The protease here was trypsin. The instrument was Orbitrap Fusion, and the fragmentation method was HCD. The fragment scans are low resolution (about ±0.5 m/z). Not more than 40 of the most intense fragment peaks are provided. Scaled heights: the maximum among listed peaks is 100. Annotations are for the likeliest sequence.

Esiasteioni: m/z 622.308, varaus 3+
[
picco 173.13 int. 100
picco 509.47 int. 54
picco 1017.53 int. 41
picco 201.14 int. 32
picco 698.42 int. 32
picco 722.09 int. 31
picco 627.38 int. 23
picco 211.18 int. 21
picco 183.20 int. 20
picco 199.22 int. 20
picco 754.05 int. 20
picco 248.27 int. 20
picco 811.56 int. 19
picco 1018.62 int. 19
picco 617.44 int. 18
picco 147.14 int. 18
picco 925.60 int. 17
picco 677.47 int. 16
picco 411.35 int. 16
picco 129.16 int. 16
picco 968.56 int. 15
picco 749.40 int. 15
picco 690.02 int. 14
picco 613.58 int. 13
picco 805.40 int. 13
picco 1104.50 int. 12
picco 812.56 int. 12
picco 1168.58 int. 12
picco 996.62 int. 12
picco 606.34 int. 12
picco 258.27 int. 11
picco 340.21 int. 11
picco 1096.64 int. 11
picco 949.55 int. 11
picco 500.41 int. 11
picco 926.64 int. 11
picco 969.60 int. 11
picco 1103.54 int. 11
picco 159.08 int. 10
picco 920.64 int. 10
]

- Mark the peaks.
  147.14 is y1, 749.40 is y6, 949.55 is y8, 1096.64 is y9, 754.05 is y13++, 201.14 is b2, 258.27 is b3, 698.42 is b7, 722.09 is b14++, 129.16 is y1-H2O, 183.20 is b2-H2O, 173.13 is a2

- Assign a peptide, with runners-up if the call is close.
  SLGTPLEAM[+15.9949]AEAVREM[+15.9949]K [99%]

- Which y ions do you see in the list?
  y1, y6, y8, y9 and y13.

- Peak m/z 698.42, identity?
  Peak at m/z 698.42, assigned b7: the first 7 residues (SLGTPLE), charge 1+.

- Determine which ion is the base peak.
  The peak at m/z 173.13 comes from a2, that is, the first 2 residues (SL), charge 1+, minus CO.